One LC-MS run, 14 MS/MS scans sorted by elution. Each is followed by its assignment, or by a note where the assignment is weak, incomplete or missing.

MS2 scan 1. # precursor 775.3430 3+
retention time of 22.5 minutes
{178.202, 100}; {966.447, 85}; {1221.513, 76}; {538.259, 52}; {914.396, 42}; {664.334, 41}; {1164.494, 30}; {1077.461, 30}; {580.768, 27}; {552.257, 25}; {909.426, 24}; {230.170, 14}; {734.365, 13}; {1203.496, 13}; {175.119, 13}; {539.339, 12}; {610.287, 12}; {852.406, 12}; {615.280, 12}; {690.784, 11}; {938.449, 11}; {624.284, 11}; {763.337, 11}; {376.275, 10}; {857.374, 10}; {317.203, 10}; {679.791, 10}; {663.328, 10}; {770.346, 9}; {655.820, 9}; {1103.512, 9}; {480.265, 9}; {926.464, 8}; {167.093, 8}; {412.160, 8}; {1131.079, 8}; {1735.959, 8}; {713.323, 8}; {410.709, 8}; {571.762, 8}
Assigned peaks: 175.119 -> y1; 230.170 -> intact tag; 317.203 -> b1; 480.265 -> b2; 552.257 -> b11^2; 571.762 -> b12-H2O^2; 580.768 -> b12^2; 615.280 -> b13-H2O^2; 624.284 -> b13^2; 663.328 -> b5-H2O; 679.791 -> y14^2; 713.323 -> y7; 770.346 -> y8; 852.406 -> b8; 857.374 -> y9; 909.426 -> b9; 914.396 -> y10; 938.449 -> a10; 966.447 -> b10; 1077.461 -> y11; 1103.512 -> b11; 1164.494 -> y12; 1203.496 -> y13-H2O; 1221.513 -> y13
Interpretation: (tmt)-SYGSGGGGGGHGSYGSGSSSGGYR, 0.99
PTMs: a TMT 6/10/11-plex tag on the N-terminus | Calculated monoisotopic mass: 2323.0053 Da | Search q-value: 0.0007

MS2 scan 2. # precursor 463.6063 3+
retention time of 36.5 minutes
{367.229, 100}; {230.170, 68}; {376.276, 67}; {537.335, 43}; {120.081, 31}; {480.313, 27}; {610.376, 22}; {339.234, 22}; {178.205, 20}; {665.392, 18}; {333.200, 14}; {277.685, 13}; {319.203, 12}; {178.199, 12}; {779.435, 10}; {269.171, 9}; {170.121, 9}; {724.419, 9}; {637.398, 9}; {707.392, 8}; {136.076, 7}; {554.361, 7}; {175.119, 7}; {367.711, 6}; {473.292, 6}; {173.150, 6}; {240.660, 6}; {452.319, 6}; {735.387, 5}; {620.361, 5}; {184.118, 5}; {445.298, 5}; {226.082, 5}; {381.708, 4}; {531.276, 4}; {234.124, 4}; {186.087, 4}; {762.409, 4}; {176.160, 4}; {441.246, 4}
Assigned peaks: 120.081 -> imm. F; 184.118 -> b1^2; 186.087 -> GQ internal; 230.170 -> intact tag; 240.660 -> b2^2; 269.171 -> b3^2; 333.200 -> b4^2; 339.234 -> a1; 367.229 -> b1; 376.276 -> y1; 381.708 -> b5-NH3^2; 445.298 -> y2-H2O; 452.319 -> a2; 480.313 -> b2; 537.335 -> b3; 610.376 -> y3; 637.398 -> a4; 665.392 -> b4; 707.392 -> y4-NH3; 724.419 -> y4; 762.409 -> b5-NH3; 779.435 -> b5
Interpretation: (tmt)-HLGQNFSK(tmt), 0.98
PTMs: a TMT 6/10/11-plex tag on the N-terminus and a TMT 6/10/11-plex tag on K8 | Calculated monoisotopic mass: 1387.7978 Da | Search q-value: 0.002

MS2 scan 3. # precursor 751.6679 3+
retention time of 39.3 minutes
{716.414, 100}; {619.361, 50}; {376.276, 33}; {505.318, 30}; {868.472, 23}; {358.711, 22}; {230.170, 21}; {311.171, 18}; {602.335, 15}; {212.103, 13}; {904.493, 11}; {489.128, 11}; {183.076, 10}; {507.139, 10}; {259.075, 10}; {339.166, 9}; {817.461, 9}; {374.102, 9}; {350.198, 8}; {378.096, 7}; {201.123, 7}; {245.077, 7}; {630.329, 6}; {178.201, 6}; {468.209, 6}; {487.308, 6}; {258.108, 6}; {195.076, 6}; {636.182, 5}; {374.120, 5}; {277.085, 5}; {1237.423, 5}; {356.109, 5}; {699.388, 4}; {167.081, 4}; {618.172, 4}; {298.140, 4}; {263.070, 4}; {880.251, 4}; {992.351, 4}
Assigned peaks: 183.076 -> b2-H2O; 201.123 -> LS internal; 212.103 -> PN internal; 230.170 -> intact tag; 245.077 -> DE internal; 258.108 -> b3; 259.075 -> EM(ox)-H2O internal; 263.070 -> M(ox)D internal; 277.085 -> EM(ox) internal; 339.166 -> b4-H2O; 350.198 -> y4-NH3^2; 356.109 -> DEE-H2O internal; 358.711 -> y4^2; 374.120 -> DEE internal; 376.276 -> y1; 378.096 -> M(ox)DD internal; 468.209 -> b5-H2O; 487.308 -> y2-H2O; 505.318 -> y2; 507.139 -> EM(ox)DD internal; 602.335 -> y3-NH3; 619.361 -> y3; 699.388 -> y4-NH3; 716.414 -> y4; 817.461 -> y5; 904.493 -> y6; 992.351 -> b9
Interpretation: EAGVEM(ox)DDEEDLSTPNEK(tmt), 0.90
PTMs: oxidation on M6 and a TMT 6/10/11-plex tag on K18 | Calculated monoisotopic mass: 2251.9841 Da | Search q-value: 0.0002

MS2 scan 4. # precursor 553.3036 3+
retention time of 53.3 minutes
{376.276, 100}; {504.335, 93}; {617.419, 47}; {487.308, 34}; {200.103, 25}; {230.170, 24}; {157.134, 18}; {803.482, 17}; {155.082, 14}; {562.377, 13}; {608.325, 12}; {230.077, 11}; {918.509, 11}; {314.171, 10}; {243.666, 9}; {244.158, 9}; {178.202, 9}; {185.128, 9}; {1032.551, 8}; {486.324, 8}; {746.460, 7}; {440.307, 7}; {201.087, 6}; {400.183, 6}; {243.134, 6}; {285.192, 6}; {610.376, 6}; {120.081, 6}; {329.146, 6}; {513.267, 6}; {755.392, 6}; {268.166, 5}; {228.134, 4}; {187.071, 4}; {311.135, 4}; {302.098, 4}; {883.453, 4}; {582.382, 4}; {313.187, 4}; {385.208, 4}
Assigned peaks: 157.134 -> AI-CO internal; 185.128 -> AI internal; 187.071 -> GE internal; 200.103 -> b3; 201.087 -> EA internal; 228.134 -> LN internal; 230.077 -> ND internal; 230.170 -> intact tag; 243.134 -> IE internal; 244.158 -> y2-NH3^2; 285.192 -> a4; 302.098 -> DGE internal; 313.187 -> b4; 314.171 -> AIE internal; 376.276 -> y1; 385.208 -> AAIE internal; 400.183 -> LNDG internal; 486.324 -> y2-H2O; 487.308 -> y2-NH3; 504.335 -> y2; 513.267 -> b6; 617.419 -> y3; 746.460 -> y4; 803.482 -> y5; 918.509 -> y6; 1032.551 -> y7
Interpretation: GAAIEALNDGELQK(tmt), 0.99
PTMs: a TMT 6/10/11-plex tag on K14 | Calculated monoisotopic mass: 1656.8886 Da | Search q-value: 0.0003

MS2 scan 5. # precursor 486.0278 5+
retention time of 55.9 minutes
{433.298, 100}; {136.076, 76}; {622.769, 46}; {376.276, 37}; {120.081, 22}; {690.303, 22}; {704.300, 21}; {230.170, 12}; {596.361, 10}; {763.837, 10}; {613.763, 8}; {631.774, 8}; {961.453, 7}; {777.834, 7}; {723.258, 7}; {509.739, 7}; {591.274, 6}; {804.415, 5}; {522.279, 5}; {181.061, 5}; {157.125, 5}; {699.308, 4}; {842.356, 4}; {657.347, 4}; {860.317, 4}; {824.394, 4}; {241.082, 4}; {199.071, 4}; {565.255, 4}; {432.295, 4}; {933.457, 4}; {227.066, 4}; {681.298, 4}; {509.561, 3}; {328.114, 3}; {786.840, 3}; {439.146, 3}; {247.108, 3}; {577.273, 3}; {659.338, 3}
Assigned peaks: 120.081 -> imm. F; 136.076 -> imm. Y; 227.066 -> b2-H2O; 230.170 -> intact tag; 328.114 -> b3-H2O; 376.276 -> y1; 433.298 -> y2; 522.279 -> HLRD internal; 565.255 -> b9-H2O^2; 596.361 -> y3; 622.769 -> b10-H2O^2; 631.774 -> b10^2; 704.300 -> b11-H2O^2; 723.258 -> b6-H2O; 777.834 -> b12-H2O^2; 786.840 -> b12^2; 842.356 -> b13-H2O^2; 860.317 -> b7-H2O
Interpretation: EDTEEHHLRDYFEEYGK(tmt), 0.90
PTMs: a TMT 6/10/11-plex tag on K17 | Calculated monoisotopic mass: 2425.1025 Da | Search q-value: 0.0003

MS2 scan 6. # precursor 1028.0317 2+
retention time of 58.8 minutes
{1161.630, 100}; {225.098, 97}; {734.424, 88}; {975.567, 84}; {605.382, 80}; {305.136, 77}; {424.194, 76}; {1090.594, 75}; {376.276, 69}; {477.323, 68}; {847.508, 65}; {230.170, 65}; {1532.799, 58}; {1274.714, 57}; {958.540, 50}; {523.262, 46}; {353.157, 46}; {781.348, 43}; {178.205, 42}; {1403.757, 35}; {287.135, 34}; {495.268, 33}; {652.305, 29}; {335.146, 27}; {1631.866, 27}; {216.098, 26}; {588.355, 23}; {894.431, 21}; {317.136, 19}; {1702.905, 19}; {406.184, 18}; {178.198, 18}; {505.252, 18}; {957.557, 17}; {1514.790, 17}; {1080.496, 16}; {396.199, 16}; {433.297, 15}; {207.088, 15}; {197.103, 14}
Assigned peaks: 197.103 -> a2; 207.088 -> b2-H2O; 216.098 -> SQ internal; 225.098 -> b2; 230.170 -> intact tag; 287.135 -> SQA internal; 335.146 -> b3-H2O; 353.157 -> b3; 376.276 -> y1; 396.199 -> a4; 406.184 -> b4-H2O; 424.194 -> b4; 477.323 -> y2; 495.268 -> a5; 505.252 -> b5-H2O; 523.262 -> b5; 588.355 -> y3-NH3; 605.382 -> y3; 652.305 -> b6; 734.424 -> y4; 781.348 -> b7; 847.508 -> y5; 894.431 -> b8; 957.557 -> y6-H2O; 958.540 -> y6-NH3; 975.567 -> y6; 1080.496 -> b10; 1090.594 -> y7; 1161.630 -> y8; 1274.714 -> y9; 1403.757 -> y10; 1514.790 -> y11-H2O; 1532.799 -> y11; 1631.866 -> y12; 1702.905 -> y13
Interpretation: HSQAVEELADQLEQTK(tmt), 0.99
PTMs: a TMT 6/10/11-plex tag on K16 | Calculated monoisotopic mass: 2054.0483 Da | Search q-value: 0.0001

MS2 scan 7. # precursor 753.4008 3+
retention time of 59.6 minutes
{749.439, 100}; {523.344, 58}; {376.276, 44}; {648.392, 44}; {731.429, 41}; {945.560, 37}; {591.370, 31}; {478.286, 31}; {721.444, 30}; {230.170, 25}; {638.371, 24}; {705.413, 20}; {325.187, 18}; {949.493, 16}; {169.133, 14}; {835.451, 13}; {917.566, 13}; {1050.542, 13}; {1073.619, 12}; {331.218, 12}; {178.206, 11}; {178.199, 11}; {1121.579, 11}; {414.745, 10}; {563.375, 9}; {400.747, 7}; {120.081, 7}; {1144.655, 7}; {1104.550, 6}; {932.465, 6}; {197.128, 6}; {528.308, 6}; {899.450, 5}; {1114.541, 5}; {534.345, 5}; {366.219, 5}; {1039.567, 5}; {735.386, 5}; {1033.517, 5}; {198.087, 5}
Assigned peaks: 120.081 -> imm. F; 169.133 -> PV-CO internal; 197.128 -> PV internal; 230.170 -> intact tag; 325.187 -> PVQ internal; 331.218 -> b1; 376.276 -> y1; 478.286 -> b2; 523.344 -> y2; 563.375 -> a3; 591.370 -> b3; 638.371 -> y3; 648.392 -> b4; 721.444 -> a5; 731.429 -> b5-H2O; 735.386 -> y4-NH3; 749.439 -> b5; 835.451 -> y5-CH4SO; 899.450 -> y5; 917.566 -> a7; 945.560 -> b7; 949.493 -> y6-CH4SO; 1050.542 -> y7-CH4SO; 1073.619 -> b8; 1114.541 -> y7; 1121.579 -> y8-CH4SO; 1144.655 -> b9
Interpretation: (tmt)-TFIGTPVQATNM(ox)NDFK(tmt), 0.99
PTMs: a TMT 6/10/11-plex tag on the N-terminus, oxidation on M12 and a TMT 6/10/11-plex tag on K16 | Calculated monoisotopic mass: 2257.1818 Da | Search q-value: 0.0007

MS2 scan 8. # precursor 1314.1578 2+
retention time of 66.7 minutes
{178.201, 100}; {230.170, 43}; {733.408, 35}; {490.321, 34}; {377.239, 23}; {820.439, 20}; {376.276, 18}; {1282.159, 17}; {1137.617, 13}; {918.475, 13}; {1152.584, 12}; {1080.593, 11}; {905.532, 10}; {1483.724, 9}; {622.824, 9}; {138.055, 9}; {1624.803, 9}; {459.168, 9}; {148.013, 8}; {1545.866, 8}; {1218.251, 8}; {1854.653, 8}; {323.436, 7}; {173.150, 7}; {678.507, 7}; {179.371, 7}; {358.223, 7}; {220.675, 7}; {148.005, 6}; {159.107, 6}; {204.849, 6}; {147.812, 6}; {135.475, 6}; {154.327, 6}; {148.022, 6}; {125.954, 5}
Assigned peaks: 230.170 -> intact tag; 376.276 -> y1; 377.239 -> b1; 490.321 -> b2; 733.408 -> b4; 820.439 -> b5; 918.475 -> y6-CH4SO; 1080.593 -> b7; 1137.617 -> b8; 1152.584 -> y8-CH4SO
Interpretation: (tmt)-FIQDSIFGLC(cam)PHM(ox)TEDNK(tmt) picked at isotope +1, 0.85 or something unlisted, 0.15
PTMs: a TMT 6/10/11-plex tag on the N-terminus, carbamidomethylation on C10, oxidation on M13 and a TMT 6/10/11-plex tag on K18 | Calculated monoisotopic mass: 2625.2973 Da | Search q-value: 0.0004

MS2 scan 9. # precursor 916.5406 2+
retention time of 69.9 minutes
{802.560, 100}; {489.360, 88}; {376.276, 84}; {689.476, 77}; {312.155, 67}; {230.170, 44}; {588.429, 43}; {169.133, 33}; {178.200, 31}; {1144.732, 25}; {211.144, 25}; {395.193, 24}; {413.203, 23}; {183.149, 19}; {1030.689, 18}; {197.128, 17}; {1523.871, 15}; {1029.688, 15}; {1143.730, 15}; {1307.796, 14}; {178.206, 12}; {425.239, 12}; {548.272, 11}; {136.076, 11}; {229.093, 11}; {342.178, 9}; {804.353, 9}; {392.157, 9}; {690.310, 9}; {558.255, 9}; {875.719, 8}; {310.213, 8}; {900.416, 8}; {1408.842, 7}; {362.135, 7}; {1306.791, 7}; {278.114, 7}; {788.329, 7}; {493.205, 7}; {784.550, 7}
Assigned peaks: 136.076 -> imm. Y; 169.133 -> PV-CO internal; 183.149 -> a2; 197.128 -> PV internal; 211.144 -> b2; 229.093 -> NN internal; 230.170 -> intact tag; 278.114 -> YN internal; 310.213 -> b3; 312.155 -> PVD internal; 342.178 -> NNI internal; 376.276 -> y1; 392.157 -> YNN internal; 413.203 -> PVDT internal; 425.239 -> b4; 489.360 -> y2; 493.205 -> TYNN internal; 588.429 -> y3; 689.476 -> y4; 690.310 -> PVDTYN internal; 784.550 -> y5-H2O; 802.560 -> y5; 900.416 -> b8-NH3; 1029.688 -> y7; 1030.689 -> y7 M+1; 1143.730 -> y8; 1306.791 -> y9
Interpretation: IPVDTYNNILTVLK(tmt), 0.99
PTMs: a TMT 6/10/11-plex tag on K14 | Calculated monoisotopic mass: 1831.0658 Da | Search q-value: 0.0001

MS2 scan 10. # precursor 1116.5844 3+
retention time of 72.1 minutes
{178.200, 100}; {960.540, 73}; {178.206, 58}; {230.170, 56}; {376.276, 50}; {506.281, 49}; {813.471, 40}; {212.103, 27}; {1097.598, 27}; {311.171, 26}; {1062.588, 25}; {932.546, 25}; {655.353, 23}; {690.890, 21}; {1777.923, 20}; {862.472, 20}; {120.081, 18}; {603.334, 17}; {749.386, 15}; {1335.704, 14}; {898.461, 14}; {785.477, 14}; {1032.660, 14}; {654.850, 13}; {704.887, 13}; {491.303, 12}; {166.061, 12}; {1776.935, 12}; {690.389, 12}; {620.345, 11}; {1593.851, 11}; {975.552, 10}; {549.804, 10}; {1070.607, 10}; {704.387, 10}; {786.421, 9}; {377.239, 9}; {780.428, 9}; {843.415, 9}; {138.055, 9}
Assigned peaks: 120.081 -> imm. F; 212.103 -> PN internal; 230.170 -> intact tag; 311.171 -> PNV internal; 376.276 -> y1; 377.239 -> b1; 491.303 -> y2; 506.281 -> b2; 603.334 -> b3; 620.345 -> y3; 654.850 -> b9^2; 655.353 -> b9^2 M+1; 704.387 -> b10^2; 704.887 -> b10^2 M+1; 749.386 -> y4; 785.477 -> a5; 813.471 -> b5; 862.472 -> y5; 932.546 -> a6; 960.540 -> b6; 975.552 -> y6; 1062.588 -> y7; 1097.598 -> b7; 1335.704 -> y9; 1776.935 -> y14; 1777.923 -> y14 M+1
Interpretation: (tmt)-FEPPLFHPNVYPSGTVC(cam)LSILEEDK(tmt) picked at isotope +1, 0.75 or (tmt)-FEPPLFHPN(deam)VYPSGTVC(cam)LSILEEDK(tmt), 0.05 or something unlisted, 0.20
The 1 Da shift has two readings: isotope or deamidation.

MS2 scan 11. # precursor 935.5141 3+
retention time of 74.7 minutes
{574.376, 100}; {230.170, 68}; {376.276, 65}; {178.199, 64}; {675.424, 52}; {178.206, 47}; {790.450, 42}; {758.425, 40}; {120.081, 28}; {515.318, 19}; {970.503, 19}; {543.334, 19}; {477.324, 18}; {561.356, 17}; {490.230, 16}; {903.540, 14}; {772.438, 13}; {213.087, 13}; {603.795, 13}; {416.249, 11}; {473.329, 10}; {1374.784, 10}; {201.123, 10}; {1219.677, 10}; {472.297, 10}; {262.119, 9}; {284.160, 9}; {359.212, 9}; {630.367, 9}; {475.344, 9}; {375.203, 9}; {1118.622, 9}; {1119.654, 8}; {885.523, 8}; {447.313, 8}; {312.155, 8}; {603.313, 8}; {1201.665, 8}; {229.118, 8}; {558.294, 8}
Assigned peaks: 120.081 -> imm. F; 201.123 -> IS internal; 229.118 -> ID internal; 230.170 -> intact tag; 262.119 -> b3; 375.203 -> b4; 376.276 -> y1; 477.324 -> y2; 490.230 -> b5; 574.376 -> y3; 603.313 -> b6; 675.424 -> y4; 758.425 -> y12-NH3^2; 772.438 -> y5-H2O; 790.450 -> y5; 885.523 -> y6-H2O; 903.540 -> y6; 1118.622 -> y8; 1201.665 -> y9-H2O; 1219.677 -> y9
Interpretation: FGGIDILVNNASAISLTNTLDTPTK(tmt), 0.99
PTMs: a TMT 6/10/11-plex tag on K25 | Calculated monoisotopic mass: 2803.5170 Da | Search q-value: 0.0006

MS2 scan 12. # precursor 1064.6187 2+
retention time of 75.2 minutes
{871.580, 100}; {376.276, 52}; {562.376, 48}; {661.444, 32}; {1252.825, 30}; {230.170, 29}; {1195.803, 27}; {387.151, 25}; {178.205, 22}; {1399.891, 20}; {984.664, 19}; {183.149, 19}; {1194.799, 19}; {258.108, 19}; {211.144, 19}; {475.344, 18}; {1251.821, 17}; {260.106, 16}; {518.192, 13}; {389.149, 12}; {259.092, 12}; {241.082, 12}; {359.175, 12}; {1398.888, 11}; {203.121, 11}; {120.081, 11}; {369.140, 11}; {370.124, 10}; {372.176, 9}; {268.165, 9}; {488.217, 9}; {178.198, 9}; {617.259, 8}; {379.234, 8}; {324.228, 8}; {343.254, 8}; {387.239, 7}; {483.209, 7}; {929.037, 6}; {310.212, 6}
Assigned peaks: 120.081 -> imm. F; 183.149 -> PI-CO internal; 203.121 -> a2; 211.144 -> PI internal; 230.170 -> intact tag; 241.082 -> EE-H2O internal; 258.108 -> QE internal; 259.092 -> EE internal; 260.106 -> MQ internal; 268.165 -> GPI internal; 310.212 -> PIV internal; 324.228 -> PIL internal; 359.175 -> b3; 369.140 -> QEE-H2O internal; 372.176 -> EEI internal; 376.276 -> y1; 387.151 -> QEE internal; 389.149 -> MQE internal; 475.344 -> y2; 488.217 -> b4; 518.192 -> MQEE internal; 562.376 -> y3; 617.259 -> b5; 661.444 -> y4; 871.580 -> y6; 984.664 -> y7; 1194.799 -> y9; 1195.803 -> y9 M+1; 1251.821 -> y10; 1398.888 -> y11
Interpretation: VMQEEIFGPILPIVSVK(tmt), 0.99
PTMs: a TMT 6/10/11-plex tag on K17 | Calculated monoisotopic mass: 2127.2216 Da | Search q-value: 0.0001

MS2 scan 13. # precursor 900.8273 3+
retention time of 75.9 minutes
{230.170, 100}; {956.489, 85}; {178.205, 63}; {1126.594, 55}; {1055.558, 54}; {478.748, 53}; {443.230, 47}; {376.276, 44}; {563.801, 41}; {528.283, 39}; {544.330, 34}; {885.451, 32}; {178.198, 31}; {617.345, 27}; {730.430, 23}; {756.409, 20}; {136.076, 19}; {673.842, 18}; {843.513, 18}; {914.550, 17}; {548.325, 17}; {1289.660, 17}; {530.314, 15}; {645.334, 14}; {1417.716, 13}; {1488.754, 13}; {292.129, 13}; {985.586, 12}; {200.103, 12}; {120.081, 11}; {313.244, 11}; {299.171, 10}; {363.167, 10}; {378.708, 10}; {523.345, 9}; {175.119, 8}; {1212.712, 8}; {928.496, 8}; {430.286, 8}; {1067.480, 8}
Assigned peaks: 136.076 -> imm. Y; 200.103 -> QA internal; 230.170 -> intact tag; 292.129 -> AYG internal; 299.171 -> AVQ internal; 363.167 -> AYGA internal; 376.276 -> y1; 430.286 -> b2; 530.314 -> y3-H2O; 544.330 -> b3; 548.325 -> y3; 617.345 -> y4; 730.430 -> y5; 756.409 -> b5; 843.513 -> y6; 885.451 -> b6; 914.550 -> y7; 928.496 -> a7; 956.489 -> b7; 985.586 -> y8; 1055.558 -> b8; 1126.594 -> b9; 1212.712 -> y10; 1289.660 -> b10; 1417.716 -> b12; 1488.754 -> b13
Interpretation: (tmt)-SINPDEAVAYGAAVQAAILS(-h2o)GDK(tmt), 0.80 or (tmt)-SINPDEAVAYGAAVQAAILSGD(-h2o)K(tmt), 0.10
The doubt is over which residue is modified.

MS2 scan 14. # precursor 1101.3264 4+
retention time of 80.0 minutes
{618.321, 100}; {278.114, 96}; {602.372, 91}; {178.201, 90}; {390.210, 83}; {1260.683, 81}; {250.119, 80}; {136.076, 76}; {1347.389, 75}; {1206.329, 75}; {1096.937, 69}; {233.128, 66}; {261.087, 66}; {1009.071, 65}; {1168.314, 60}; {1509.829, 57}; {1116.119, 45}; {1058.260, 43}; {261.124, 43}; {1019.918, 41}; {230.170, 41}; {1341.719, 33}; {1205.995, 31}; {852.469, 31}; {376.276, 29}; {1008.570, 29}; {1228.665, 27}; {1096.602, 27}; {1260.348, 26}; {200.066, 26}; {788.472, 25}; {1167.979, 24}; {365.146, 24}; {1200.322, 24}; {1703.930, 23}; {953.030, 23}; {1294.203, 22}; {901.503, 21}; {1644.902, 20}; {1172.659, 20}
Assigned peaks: 136.076 -> imm. Y; 230.170 -> intact tag; 250.119 -> a2; 261.087 -> b2-NH3; 278.114 -> b2; 365.146 -> b3; 390.210 -> y3; 618.321 -> y5; 901.503 -> y14^2; 1008.570 -> y16^2; 1009.071 -> y16^2 M+1
Interpretation: NYSPYYNTIDDLK(tmt)DQIVDLTVGNNK(tmt)TLLDIDNTR, 0.60 or something unlisted, 0.40

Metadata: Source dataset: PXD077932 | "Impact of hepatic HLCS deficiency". The biological source of the sample is Mus musculus. Experimental condition: run type: fraction series; material: liver; genotype: Hlcs floxed; time: 24 h fasted; tmt mix: eGFP-injected control and iCre-injected Hlcs liver knockout; fraction: 9. Proteolytic enzyme: trypsin. The mass spectrometer used was Orbitrap Fusion Lumos, with HCD as the fragmentation method.